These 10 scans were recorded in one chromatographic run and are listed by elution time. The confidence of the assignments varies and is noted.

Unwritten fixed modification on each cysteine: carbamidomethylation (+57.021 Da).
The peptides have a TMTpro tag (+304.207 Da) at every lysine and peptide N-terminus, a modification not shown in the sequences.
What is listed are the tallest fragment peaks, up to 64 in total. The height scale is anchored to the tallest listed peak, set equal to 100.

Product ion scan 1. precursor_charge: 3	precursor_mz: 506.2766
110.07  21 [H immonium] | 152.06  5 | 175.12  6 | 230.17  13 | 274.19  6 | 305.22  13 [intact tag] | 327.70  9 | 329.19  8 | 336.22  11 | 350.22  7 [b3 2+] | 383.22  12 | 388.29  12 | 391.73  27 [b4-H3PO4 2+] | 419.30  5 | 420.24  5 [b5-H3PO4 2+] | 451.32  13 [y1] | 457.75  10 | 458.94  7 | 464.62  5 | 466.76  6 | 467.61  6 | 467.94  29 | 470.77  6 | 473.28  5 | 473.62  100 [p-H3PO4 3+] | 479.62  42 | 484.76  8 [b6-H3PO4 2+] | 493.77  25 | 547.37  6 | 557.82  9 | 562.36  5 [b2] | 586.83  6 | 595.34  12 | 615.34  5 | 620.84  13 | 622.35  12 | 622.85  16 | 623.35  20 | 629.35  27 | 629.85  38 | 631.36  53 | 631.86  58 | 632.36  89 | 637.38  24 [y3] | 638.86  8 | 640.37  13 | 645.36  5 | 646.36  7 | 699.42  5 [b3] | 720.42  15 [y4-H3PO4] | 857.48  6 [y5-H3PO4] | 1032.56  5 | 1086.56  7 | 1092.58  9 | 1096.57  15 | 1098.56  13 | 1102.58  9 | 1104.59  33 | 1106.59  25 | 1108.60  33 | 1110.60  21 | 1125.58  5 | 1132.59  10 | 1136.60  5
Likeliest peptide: RTHT(+79.97)GEK - 0.60
Measured neutral mass: 1515.808 Da

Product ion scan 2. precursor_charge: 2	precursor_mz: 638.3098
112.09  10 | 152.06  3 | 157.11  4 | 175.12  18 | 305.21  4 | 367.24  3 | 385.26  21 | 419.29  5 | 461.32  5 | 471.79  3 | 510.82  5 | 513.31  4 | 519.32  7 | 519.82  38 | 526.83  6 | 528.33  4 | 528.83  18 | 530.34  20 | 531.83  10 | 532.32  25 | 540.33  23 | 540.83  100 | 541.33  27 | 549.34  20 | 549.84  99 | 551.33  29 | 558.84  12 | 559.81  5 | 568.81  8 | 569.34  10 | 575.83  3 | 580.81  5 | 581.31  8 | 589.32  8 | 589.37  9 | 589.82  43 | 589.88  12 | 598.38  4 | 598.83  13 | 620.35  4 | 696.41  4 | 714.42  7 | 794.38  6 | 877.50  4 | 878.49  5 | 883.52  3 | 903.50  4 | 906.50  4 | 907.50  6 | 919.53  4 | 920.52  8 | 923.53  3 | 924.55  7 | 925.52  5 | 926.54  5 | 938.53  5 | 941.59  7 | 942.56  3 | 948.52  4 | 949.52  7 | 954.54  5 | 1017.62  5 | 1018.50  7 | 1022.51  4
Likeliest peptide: no reliable match
Measured neutral mass: 1274.605 Da

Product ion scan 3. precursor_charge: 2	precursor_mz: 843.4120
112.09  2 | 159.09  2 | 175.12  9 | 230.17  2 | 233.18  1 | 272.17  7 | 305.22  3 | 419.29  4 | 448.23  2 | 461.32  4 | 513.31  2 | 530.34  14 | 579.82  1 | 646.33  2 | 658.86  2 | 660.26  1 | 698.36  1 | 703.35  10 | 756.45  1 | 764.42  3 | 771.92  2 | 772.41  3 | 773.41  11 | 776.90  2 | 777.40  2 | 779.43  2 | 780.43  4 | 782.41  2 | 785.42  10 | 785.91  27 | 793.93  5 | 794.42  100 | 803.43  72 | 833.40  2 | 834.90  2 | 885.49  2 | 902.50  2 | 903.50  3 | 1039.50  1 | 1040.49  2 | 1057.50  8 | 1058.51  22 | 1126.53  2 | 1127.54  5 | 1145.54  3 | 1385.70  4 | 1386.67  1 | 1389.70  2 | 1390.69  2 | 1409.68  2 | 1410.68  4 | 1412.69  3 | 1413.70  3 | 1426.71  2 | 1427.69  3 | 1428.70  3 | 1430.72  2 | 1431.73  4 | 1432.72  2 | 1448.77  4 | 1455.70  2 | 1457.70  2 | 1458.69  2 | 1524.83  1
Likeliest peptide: no peptide assigned
Measured neutral mass: 1684.809 Da

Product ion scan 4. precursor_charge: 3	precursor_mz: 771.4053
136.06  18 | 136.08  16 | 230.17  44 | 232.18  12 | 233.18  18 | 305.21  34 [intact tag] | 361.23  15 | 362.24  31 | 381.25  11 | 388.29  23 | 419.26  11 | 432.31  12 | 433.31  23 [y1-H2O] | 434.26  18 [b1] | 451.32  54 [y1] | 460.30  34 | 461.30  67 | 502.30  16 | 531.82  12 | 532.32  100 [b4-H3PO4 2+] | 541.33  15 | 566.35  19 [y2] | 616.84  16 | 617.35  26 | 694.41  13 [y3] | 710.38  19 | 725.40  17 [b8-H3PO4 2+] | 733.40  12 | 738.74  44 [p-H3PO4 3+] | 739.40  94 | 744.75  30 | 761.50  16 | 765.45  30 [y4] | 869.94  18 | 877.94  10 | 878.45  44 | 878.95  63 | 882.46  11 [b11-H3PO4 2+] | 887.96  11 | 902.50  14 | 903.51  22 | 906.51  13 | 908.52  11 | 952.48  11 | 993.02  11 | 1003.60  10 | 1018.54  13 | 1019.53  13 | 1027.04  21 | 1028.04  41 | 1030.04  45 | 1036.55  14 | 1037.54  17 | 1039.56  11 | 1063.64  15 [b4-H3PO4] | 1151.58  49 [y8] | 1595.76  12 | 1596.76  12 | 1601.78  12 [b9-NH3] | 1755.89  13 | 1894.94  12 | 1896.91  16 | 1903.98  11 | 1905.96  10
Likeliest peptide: ENKT(+79.97)PSSDAQDK - 0.95
Mods: phosphorylation on T4
Monoisotopic mass: 2311.1879 Da
Mass error: +2.7 ppm
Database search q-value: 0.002
Source protein: Translin-associated protein X (TSNAX, Q99598)
Measured neutral mass: 2311.194 Da

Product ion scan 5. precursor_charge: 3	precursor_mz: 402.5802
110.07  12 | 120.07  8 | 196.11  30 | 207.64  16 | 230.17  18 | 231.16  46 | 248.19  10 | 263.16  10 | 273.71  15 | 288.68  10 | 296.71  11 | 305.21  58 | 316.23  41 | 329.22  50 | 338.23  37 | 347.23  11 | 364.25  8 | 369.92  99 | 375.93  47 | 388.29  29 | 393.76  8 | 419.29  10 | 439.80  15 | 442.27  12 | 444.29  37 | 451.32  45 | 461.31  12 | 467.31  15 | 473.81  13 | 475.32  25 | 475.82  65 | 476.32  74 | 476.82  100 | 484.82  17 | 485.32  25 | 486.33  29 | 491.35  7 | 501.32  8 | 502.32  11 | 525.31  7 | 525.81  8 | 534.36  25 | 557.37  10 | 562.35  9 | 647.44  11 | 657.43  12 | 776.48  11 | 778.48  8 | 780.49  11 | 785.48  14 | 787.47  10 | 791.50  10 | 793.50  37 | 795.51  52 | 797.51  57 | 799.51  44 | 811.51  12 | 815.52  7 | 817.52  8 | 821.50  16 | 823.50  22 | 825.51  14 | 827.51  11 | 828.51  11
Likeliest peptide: unidentified
Measured neutral mass: 1204.719 Da

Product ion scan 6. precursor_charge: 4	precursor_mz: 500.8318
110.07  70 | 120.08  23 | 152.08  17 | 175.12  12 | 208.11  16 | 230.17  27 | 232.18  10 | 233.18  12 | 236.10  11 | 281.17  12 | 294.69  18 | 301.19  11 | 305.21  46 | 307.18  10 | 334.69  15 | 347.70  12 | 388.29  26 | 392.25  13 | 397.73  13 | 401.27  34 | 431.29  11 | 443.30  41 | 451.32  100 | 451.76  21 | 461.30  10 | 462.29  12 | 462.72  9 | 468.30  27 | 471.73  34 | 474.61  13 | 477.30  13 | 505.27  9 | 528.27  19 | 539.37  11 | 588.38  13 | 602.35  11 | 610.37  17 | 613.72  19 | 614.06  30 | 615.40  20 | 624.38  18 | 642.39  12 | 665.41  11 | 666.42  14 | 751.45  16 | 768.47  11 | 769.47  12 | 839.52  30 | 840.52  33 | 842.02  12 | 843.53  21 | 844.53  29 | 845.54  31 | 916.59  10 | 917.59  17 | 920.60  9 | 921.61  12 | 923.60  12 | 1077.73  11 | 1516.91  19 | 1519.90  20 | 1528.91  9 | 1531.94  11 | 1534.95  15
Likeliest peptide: unknown
Measured neutral mass: 1999.298 Da

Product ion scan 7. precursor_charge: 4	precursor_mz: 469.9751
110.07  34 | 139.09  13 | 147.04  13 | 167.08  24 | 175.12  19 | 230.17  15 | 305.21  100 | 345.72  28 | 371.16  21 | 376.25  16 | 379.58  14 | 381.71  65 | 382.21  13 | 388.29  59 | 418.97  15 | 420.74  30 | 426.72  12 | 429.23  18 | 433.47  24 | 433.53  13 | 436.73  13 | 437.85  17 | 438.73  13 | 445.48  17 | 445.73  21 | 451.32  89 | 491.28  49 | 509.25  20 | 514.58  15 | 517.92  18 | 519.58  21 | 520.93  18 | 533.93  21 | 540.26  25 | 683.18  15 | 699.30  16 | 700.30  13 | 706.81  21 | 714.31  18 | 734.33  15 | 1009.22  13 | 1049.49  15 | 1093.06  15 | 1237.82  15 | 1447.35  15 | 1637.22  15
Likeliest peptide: unknown
Measured neutral mass: 1875.871 Da

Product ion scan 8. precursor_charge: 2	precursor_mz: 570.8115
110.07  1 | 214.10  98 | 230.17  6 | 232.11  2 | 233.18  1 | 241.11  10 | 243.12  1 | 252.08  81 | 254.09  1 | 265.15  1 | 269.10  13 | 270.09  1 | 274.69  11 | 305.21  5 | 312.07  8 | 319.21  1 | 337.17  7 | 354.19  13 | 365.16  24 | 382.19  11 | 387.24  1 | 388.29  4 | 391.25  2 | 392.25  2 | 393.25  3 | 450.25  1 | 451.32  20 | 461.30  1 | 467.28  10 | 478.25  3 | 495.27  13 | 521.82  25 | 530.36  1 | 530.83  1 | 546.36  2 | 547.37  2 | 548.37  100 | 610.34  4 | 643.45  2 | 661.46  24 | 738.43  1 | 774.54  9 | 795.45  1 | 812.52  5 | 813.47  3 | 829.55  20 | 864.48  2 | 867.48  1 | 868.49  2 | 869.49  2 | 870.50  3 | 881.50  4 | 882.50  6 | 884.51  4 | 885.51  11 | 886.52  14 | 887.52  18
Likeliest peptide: unknown
Measured neutral mass: 1139.608 Da

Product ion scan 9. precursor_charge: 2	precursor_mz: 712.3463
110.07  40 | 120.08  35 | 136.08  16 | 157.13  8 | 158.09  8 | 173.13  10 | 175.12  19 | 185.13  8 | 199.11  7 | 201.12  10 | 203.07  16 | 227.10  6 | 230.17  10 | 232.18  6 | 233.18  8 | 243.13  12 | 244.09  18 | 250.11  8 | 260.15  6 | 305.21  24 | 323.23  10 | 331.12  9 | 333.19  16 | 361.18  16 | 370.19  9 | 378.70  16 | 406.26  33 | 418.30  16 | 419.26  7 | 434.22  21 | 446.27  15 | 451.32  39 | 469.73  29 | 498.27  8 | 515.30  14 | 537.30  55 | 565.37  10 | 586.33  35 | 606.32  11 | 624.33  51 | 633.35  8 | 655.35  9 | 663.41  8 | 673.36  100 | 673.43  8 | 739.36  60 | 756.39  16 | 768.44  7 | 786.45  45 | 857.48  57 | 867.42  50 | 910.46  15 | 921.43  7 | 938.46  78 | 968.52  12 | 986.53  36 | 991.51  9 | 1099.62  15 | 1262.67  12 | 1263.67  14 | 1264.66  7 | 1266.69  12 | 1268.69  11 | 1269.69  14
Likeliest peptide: no peptide assigned
Measured neutral mass: 1422.678 Da

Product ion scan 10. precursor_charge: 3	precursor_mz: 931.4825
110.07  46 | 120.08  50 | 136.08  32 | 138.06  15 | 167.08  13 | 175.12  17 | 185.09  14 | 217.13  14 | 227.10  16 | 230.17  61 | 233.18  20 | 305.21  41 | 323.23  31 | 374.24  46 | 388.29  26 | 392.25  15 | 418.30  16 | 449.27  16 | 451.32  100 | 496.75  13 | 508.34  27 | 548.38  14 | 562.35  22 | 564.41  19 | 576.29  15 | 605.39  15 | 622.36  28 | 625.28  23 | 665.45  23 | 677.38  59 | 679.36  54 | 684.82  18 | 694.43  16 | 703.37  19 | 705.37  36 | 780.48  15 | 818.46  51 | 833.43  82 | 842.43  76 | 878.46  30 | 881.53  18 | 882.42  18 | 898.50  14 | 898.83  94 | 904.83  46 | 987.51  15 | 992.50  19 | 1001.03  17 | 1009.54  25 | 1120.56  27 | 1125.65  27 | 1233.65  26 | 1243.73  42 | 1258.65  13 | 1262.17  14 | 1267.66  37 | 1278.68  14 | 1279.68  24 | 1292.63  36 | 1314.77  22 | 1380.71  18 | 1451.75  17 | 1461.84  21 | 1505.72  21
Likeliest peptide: none found
Measured neutral mass: 2791.426 Da

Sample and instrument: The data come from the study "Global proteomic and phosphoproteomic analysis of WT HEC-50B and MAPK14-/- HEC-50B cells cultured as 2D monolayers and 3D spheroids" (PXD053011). The analysed material came from Homo sapiens. Enzymatic digestion was performed using trypsin. Spectra were recorded on Orbitrap Exploris 480 using HCD fragmentation.